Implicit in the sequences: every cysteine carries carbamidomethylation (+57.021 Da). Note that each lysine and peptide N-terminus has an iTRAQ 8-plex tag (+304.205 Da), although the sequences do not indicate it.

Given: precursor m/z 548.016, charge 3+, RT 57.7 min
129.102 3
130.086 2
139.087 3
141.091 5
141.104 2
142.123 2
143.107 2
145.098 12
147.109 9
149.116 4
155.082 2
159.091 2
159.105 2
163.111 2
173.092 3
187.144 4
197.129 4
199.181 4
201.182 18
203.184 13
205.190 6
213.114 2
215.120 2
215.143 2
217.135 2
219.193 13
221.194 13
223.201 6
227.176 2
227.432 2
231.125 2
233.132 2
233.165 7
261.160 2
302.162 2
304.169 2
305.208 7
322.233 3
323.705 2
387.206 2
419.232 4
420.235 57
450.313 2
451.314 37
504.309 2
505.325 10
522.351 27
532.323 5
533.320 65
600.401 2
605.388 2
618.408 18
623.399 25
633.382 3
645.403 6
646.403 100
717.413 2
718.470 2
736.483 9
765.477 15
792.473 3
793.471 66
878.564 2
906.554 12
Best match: DLLFILTAK
Chance of being right: 99%
Also possible: none close
Modifications: only the fixed ones | Molecular formula: C64[13C]14H132N16[15N]2O19 | Intensity explained: 72% | Backbone bonds with an ion: 8 of 8 | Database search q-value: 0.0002 | Measured neutral mass: 1641.026 Da | Stretches of unproven order: none
Ions assigned:
155.082 int. TA-H2O
173.092 int. TA
233.165 int. LF-CO
261.160 int. LF
305.208 intact tag
420.235 b1
451.314 y1
505.325 a2
522.351 y2
533.320 b2
605.388 y3-H2O
618.408 a3
623.399 y3
646.403 b3
718.470 y4-H2O
736.483 y4
765.477 a4
793.471 b4
878.564 a5
906.554 b5

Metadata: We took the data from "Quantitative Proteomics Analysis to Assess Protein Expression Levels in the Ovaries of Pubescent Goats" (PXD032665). Source organism: Capra hircus. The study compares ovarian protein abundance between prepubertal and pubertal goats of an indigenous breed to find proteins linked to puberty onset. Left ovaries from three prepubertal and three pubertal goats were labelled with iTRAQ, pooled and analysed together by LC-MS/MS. Sample details: strain: Anhui white goat; material: ovary; itraq mix: prepubertal and pubertal ovaries. Peptides were produced with trypsin as the protease. Spectra were acquired on Q Exactive HF.